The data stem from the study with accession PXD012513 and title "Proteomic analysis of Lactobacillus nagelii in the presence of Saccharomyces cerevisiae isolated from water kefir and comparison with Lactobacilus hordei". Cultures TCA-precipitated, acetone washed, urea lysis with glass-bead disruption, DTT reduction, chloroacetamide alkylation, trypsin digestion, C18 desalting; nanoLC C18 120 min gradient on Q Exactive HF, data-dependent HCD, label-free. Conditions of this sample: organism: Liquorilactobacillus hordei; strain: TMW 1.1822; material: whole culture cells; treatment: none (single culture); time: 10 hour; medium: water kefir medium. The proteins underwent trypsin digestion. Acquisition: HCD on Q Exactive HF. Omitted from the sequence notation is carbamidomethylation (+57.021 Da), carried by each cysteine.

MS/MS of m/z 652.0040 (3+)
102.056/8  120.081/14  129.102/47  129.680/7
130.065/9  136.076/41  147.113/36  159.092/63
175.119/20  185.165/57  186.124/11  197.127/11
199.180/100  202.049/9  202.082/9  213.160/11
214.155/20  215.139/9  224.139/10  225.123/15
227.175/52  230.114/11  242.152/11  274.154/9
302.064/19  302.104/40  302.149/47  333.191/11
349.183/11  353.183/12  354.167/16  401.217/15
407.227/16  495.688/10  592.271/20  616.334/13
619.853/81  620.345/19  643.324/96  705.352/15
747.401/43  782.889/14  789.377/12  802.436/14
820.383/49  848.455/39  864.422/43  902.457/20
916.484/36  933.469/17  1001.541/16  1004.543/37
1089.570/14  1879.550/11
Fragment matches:
  102.056 imm(E)
  129.102 y1-18
  136.076 imm(Y)
  147.113 y1
  199.180 a2
  227.175 b2
  407.227 y3
  747.401 y6
  782.889 y14(2+)
  848.455 y7
  864.422 y15(2+)
  1004.543 y9
Candidates: {"ILYGM(+15.99)NELGVTPDKPYK": "probable"}
Modifications: oxidation on M5; Molecular formula: C89H140N20O27S; Matched intensity: 34%; Backbone bonds with an ion: 7 of 16; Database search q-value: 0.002; Stretches of unproven order: G4-L8, G9-V10, P12-K14, P15-Y16
Likely co-fragmented peptide: QLEIDLNESSR, charge 2, m/z 652.33; its peaks: y1 175.119, b2 242.152, y3 349.183, y5 592.271, y6 705.352, y7 820.383, y8 933.469